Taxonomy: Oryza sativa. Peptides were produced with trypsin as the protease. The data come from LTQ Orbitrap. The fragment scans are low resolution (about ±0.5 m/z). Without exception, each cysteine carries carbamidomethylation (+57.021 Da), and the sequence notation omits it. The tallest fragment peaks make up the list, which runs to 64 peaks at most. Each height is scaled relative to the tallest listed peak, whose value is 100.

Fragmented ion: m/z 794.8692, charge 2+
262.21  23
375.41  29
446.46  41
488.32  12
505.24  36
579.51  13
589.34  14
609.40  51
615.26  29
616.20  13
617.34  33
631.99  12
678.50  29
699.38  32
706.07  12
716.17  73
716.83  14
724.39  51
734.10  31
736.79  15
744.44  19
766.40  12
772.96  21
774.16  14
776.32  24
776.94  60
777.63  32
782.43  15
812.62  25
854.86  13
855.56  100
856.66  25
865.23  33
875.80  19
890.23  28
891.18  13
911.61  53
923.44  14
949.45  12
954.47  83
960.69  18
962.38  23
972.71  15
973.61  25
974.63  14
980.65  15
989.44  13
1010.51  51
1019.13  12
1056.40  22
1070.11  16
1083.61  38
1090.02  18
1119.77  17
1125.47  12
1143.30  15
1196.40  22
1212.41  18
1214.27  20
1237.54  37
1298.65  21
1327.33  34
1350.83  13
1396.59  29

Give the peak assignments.
262.21 [y2 +SR]; 375.41 [y3 +I]; 446.46 [y4 +A]; 609.40 [y5 +Y]; 724.39 [y6 +D]; 855.56 [y7 +M]; 954.47 [y8 +V]; 1083.61 [y9 +E]; 1212.41 [y10 +E]; 865.23 [b8]; 488.32 [b5-H2O]; 617.34 [b6-H2O]; 962.38 [b9-H2O]; 1125.47 [b10-H2O]; 1196.40 [b11-H2O]; 1396.59 [b13-H2O]; 856.66 [y7+i]

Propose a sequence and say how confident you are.
AGTFEEVMDYAISR (confidence 99%)

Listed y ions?
y2, y3, y4, y5, y6, y7, y8, y9 and y10.

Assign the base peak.
That peak, m/z 855.56, is y7: the last 7 residues (MDYAISR), charge 1+.

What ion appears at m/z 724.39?
The peak at m/z 724.39 is y6: the last 6 residues (DYAISR), charge 1+.

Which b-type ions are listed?
b8.